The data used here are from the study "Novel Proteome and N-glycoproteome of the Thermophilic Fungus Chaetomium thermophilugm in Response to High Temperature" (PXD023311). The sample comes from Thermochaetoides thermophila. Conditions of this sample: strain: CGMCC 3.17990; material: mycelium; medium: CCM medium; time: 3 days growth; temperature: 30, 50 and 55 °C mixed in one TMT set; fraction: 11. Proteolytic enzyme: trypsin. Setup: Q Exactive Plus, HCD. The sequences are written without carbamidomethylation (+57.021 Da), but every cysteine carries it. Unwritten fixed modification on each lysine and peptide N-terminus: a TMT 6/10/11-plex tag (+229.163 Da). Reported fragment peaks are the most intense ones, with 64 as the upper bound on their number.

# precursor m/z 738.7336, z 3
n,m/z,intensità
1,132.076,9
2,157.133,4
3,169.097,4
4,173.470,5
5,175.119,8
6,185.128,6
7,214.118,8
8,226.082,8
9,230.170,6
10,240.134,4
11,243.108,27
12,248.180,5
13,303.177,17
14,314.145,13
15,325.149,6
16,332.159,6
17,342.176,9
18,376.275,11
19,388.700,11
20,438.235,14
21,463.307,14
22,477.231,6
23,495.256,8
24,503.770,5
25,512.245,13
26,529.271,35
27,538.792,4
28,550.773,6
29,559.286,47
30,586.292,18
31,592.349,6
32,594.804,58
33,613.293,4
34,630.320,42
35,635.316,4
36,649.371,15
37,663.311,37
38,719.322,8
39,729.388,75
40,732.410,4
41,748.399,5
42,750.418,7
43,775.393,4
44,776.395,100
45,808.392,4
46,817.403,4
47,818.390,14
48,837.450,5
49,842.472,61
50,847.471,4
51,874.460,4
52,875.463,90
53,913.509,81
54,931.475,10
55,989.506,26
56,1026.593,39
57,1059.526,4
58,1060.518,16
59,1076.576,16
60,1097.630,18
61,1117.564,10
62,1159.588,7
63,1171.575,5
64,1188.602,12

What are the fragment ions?
- int. AL-CO, 157.133
- y1, 175.119
- int. AL, 185.128
- int. VN, 214.118
- intact tag, 230.170
- int. NQ, 243.108
- y2, 303.177
- int. NQA, 314.145
- int. VNQ, 342.176
- b2, 477.231
- y4-NH3, 512.245
- y4, 529.271
- y5-NH3, 613.293
- y5, 630.320
- a3, 635.316
- b3, 663.311
- y6, 729.388
- a4, 748.399
- b4, 776.395
- y7, 842.472
- a5, 847.471
- b5, 875.463
- y8, 913.509
- b6, 989.506
- y9, 1026.593
- y10, 1097.630
- b7, 1117.564
- b8-NH3, 1171.575
- b8, 1188.602

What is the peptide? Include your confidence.
CSWLVNQALAIVTPEQR (high, 99%)